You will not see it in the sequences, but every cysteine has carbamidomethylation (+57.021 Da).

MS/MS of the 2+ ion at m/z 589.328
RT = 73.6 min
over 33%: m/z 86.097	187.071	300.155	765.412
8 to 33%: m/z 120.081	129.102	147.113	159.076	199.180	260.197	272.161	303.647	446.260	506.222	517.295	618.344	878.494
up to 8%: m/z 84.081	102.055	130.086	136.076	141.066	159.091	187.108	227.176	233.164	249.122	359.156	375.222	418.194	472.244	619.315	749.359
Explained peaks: {"147.113": "y1+ +K", "260.197": "y2+ +I", "375.222": "y3+ +D", "446.260": "y4+ +A", "517.295": "y5+ +A", "618.344": "y6+ +T", "765.412": "y7+ +F", "878.494": "y8+ +I", "187.071": "b2+ +GE", "300.155": "b3+ +L", "129.102": "y1-H2O+", "130.086": "y1-NH3+", "159.076": "a2+", "272.161": "a3+", "199.180": "int(LI-CO)", "227.176": "int(LI)", "249.122": "int(FT)", "359.156": "int(TAAD)", "84.081": "K-NH3 immonium", "86.097": "L/I immonium", "102.055": "E immonium", "120.081": "F immonium"}
Peptide call: GELIFTAADIK (99%)
Monoisotopic mass: 1176.6390 Da
Intensity explained: 88%
Backbone bonds with an ion: 9 of 10
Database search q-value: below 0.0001
Observed mass: 1176.641 Da
Order not shown by the fragments: G1-E2

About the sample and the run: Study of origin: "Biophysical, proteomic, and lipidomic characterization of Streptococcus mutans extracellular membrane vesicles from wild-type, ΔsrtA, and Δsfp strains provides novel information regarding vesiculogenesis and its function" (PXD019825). The sample material stems from Streptococcus mutans serotype C. Sample conditions: material: cytoplasmic membrane; medium: Terleckyj defined medium; genotype: sfp deletion. The proteins had been digested by trypsin. These spectra were measured on Q Exactive HF.